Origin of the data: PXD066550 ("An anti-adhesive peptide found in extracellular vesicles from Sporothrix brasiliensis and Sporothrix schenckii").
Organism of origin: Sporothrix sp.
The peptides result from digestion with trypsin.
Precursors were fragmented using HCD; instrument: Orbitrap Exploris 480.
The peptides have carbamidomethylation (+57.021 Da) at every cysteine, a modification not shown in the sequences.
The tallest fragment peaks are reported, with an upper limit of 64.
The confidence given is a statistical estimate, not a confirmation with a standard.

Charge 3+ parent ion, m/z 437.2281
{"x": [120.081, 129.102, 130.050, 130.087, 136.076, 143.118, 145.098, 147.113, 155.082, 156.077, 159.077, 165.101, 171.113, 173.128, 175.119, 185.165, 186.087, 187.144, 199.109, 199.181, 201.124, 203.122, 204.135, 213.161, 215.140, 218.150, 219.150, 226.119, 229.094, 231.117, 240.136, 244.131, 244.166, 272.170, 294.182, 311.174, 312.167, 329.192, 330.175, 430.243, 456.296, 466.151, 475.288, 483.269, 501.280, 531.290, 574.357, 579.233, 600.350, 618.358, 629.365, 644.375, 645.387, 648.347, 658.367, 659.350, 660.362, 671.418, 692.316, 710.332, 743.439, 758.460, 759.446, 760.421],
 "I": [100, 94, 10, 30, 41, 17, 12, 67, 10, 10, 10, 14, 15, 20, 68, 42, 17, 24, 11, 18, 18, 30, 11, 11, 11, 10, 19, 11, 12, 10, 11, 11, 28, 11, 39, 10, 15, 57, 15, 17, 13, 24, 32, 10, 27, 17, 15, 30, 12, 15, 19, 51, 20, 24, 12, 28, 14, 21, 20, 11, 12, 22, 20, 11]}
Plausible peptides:
1. EGCHLIVATPGR | tentative, 45%
2. EGCHLLVATPGR | tentative, 45%
Fragment annotation under the best match: 159.08 a2+, 165.10 y3++, 175.12 y1+, 312.17 y3-NH3+, 329.19 y3+, 430.24 y4+, 466.15 b4-H2O+, 483.27 y5-H2O+, 501.28 y5+, 579.23 b5-H2O+, 600.35 y6+, 692.32 b6-H2O+, 710.33 b6+